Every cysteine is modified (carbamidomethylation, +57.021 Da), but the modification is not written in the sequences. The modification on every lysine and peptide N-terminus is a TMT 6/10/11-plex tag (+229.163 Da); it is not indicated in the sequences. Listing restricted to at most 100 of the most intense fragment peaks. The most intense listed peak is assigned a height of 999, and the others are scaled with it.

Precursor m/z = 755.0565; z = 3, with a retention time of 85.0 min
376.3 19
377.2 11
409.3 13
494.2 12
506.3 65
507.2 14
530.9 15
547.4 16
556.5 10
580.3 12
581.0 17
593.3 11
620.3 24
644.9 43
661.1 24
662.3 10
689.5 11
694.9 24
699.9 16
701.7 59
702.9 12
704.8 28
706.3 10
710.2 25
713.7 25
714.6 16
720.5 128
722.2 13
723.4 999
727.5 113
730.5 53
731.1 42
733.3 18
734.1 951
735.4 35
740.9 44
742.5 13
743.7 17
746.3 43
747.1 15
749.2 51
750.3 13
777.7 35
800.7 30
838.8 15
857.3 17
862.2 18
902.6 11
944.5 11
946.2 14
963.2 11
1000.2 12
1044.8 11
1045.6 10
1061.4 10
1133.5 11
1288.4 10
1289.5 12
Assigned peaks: y4 (506.3); y5 (620.3); y13²⁺ (723.4); b4 (720.5); b11²⁺ (701.7); y4+i (507.2)
First choice: TYPEPEGGVELLENPPHR 0.99
Modified residues: only the fixed ones
Intensity explained: 39%
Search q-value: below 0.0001
Precursor neutral mass: 2262.148 Da
Residues whose order the peaks leave open: T1-E4, E6-L11, L12-E13, P15-R18

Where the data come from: The origin of the sample is Mus musculus. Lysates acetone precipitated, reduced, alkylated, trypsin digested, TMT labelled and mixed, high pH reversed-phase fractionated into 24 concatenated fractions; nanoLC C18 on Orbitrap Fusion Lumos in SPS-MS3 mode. The peptides come from proteins digested with trypsin. The technique used to fragment the peptides was CID. Fragments were measured at unit resolution, so match them within 0.5 m/z.